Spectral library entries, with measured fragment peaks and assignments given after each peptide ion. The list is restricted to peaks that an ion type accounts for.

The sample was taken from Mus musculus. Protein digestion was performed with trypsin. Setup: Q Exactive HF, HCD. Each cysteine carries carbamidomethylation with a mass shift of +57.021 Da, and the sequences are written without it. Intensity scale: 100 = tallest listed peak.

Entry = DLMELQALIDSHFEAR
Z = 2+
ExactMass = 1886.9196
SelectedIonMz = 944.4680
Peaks
1. 1528.77|15 "y13"
2. 1399.73|35 "y12"
3. 1286.65|69 "y11"
4. 1269.63|26 "y11-NH3"
5. 1268.64|9 "y11-H2O"
6. 1158.59|100 "y10"
7. 1087.55|78 "y9"
8. 974.47|79 "y8"
9. 914.47|8 "b8"
10. 861.38|66 "y7"
11. 801.38|24 "b7"
12. 746.36|59 "y6"
13. 659.33|12 "y5"
14. 602.29|16 "b5"
15. 522.27|13 "y4"
16. 489.20|51 "b4"
17. 374.17|17 "int(LME)"
18. 360.16|33 "b3"
19. 313.19|10 "int(LQA)"
20. 261.09|39 "int(ME)"
21. 246.16|19 "y2"
22. 229.12|49 "b2"
23. 201.12|24 "a2"
24. 175.12|16 "y1"
Chance of being right: 0.99

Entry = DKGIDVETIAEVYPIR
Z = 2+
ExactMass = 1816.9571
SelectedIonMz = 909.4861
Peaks
1. 1574.84|47 "y14"
2. 1517.82|15 "y13"
3. 1404.74|100 "y12"
4. 1289.71|47 "y11"
5. 1190.64|83 "y10"
6. 1061.60|55 "y9"
7. 960.55|28 "y8"
8. 847.47|54 "y7"
9. 776.43|19 "y6"
10. 757.37|11 "b7"
11. 647.39|19 "y5"
12. 628.33|13 "b6"
13. 548.32|27 "y4"
14. 529.26|23 "b5"
15. 414.23|19 "b4"
16. 386.24|24 "a4"
17. 385.26|29 "y3"
18. 301.15|19 "b3"
19. 283.14|13 "b3-H2O"
20. 244.13|17 "b2"
21. 226.12|30 "b2-H2O"
22. 175.12|19 "y1"
Chance of being right: 0.99

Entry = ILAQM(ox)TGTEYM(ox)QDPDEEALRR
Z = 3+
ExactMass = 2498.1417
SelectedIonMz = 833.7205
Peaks
1. 1136.99|36 "y19^2+"
2. 1104.99|48 "y19-CH4SO^2+"
3. 1037.45|34 "y17^2+"
4. 1005.44|34 "y17-CH4SO^2+"
5. 985.50|94 "y8"
6. 968.47|11 "y8-NH3"
7. 967.49|11 "y8-H2O"
8. 963.93|33 "y16^2+"
9. 931.93|25 "y16-CH4SO^2+"
10. 913.40|31 "y15^2+"
11. 884.90|12 "y14^2+"
12. 773.43|18 "y6"
13. 769.85|15 "y12^2+"
14. 493.26|78 "y8^2+"
15. 387.22|16 "y6^2+"
16. 313.19|19 "int(LAQ)"
17. 298.21|18 "b3"
18. 227.17|82 "b2"
19. 200.10|34 "int(AQ)"
20. 199.18|100 "a2"
21. 185.13|22 "int(LA)"
22. 175.12|18 "y1"
Chance of being right: 0.99

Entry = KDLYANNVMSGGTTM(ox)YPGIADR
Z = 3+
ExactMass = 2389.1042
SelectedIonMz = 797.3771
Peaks
1. 1472.65|6 "y14"
2. 1341.62|11 "y13"
3. 1323.60|5 "y13-H2O"
4. 1277.62|8 "y13-CH4SO"
5. 1254.59|6 "y12"
6. 1250.57|5 "b12"
7. 1136.53|6 "b10"
8. 1049.51|13 "b9"
9. 1039.48|11 "y9"
10. 975.49|8 "y9-CH4SO"
11. 938.44|17 "y8"
12. 918.47|24 "b8"
13. 874.44|11 "y8-CH4SO"
14. 819.40|20 "b7"
15. 802.38|8 "b7-NH3"
16. 791.41|42 "y7"
17. 705.35|6 "b6"
18. 628.34|100 "y6"
19. 591.32|7 "b5"
20. 531.29|14 "y5"
21. 520.28|7 "b4"
22. 410.21|5 "b7^2+"
23. 361.18|15 "y3"
24. 314.67|15 "y6^2+"
25. 290.14|5 "y2"
26. 249.09|5 "int(TM(ox))"
27. 175.12|18 "y1"
Chance of being right: 0.99